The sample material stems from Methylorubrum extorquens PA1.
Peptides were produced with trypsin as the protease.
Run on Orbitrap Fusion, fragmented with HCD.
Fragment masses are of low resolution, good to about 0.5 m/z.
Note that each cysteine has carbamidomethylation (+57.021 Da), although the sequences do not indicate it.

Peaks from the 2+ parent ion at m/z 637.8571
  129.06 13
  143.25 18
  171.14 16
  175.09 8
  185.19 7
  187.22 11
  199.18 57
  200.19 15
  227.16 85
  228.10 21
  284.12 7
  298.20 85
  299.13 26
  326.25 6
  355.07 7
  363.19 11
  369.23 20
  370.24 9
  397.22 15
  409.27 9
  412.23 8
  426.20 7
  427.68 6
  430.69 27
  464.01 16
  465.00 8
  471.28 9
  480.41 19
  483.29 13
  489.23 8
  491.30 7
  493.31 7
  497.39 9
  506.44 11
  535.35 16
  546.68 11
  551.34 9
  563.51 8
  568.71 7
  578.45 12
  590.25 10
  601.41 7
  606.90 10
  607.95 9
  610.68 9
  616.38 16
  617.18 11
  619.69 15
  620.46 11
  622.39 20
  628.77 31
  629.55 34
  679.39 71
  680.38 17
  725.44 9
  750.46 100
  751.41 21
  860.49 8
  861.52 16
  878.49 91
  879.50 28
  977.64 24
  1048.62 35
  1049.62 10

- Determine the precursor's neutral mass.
  The expression (m/z − 1.00728) × 2 evaluates to 1273.700 Da.

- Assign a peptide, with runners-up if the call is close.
  LLAVQAGSATSTR, almost certain, 99%

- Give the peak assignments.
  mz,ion
175.09,y1
199.18,a2
227.16,b2
298.20,b3
363.19,y3
397.22,b4
489.23,y10²⁺
497.39,a5
535.35,y5
578.45,b6-H2O
622.39,y6
628.77,precursor-H2O²⁺
679.39,y7
680.38,y7 isotope
750.46,y8
751.41,y8 isotope
860.49,y9-H2O
878.49,y9
879.50,y9 isotope
977.64,y10
1048.62,y11
1049.62,y11 isotope